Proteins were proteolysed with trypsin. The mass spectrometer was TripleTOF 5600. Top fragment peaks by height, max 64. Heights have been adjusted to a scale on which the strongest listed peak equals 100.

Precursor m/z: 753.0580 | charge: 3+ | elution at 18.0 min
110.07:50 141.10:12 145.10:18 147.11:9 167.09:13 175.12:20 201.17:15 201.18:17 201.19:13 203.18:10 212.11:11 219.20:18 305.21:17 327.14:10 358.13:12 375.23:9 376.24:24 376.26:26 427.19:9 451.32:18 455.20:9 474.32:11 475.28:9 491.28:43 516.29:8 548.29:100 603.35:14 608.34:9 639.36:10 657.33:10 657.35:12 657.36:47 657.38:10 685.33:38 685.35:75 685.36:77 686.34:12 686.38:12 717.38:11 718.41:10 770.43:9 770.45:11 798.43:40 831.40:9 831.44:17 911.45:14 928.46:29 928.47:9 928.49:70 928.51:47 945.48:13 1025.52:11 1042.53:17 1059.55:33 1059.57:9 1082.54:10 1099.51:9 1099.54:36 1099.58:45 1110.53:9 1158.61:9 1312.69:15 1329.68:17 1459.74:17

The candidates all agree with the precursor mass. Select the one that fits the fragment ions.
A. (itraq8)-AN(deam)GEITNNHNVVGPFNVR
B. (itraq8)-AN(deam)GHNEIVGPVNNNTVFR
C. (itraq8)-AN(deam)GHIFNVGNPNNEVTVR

Candidate C, (itraq8)-AN(deam)GHIFNVGNPNNEVTVR.

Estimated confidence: almost certain
Peak assignments:
  175.12 y1 +R
  375.23 y3 +TV
  603.35 y5 +EV
  717.38 y6 +N
  831.44 y7 +N
  928.49 y8 +P
  1042.53 y9 +N
  1099.54 y10 +G
  1459.74 y13 +FNV
  376.26 b1 +(itraq8)-A
  491.28 b2 +N(deam)
  548.29 b3 +G
  685.36 b4 +H
  798.43 b5 +I
  1059.55 b7 +FN
  1158.61 b8 +V
  608.34 b9(2+) +G
  1329.68 b10 +N
  911.45 y8-NH3
  1025.52 y9-NH3
  657.36 a4
  358.13 int(NNE)
  110.07 imm(H)
  305.21 intact tag